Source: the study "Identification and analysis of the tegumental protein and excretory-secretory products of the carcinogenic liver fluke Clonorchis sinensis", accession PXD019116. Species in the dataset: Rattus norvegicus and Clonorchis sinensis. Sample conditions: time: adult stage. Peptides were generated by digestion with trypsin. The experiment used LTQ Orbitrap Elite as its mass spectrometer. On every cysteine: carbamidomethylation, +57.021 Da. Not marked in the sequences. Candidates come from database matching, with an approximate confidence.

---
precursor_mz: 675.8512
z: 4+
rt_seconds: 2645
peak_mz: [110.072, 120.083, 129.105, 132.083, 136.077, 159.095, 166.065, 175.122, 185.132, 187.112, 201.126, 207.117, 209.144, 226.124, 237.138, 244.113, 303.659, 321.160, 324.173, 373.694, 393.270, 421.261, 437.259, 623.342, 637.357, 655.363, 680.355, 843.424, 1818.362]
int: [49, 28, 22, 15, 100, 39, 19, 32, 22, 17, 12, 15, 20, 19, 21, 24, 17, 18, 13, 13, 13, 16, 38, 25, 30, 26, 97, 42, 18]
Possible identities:
1) AIVHSFPTGSIDKFEDIYGWVYR	strong, 90%
Chemical formula: C128H182N30O35; Theoretical neutral mass: 2699.3384 Da; Precursor mass error: +13.8 ppm; Backbone bonds with an ion: 8 of 22; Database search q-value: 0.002; Neutral mass: 2699.376 Da
Interpreted peaks: 136.077: Imm-Y, 680.355: y5, 110.072: Imm-H, 843.424: y6, 159.095: Imm-W, 437.259: y3, 175.122: y1, 637.357: b6-H2O, 120.083: Imm-F, 655.363: b6, 623.342: y4, 244.113: internal-GW, 185.132: b2, 237.138: internal-VH, 209.144: internal-VH-CO, 321.160: y2-NH3, 303.659: y4-NH3++, 421.261: b4, 393.270: a4, 324.173: internal-VHS, 201.126: internal-SI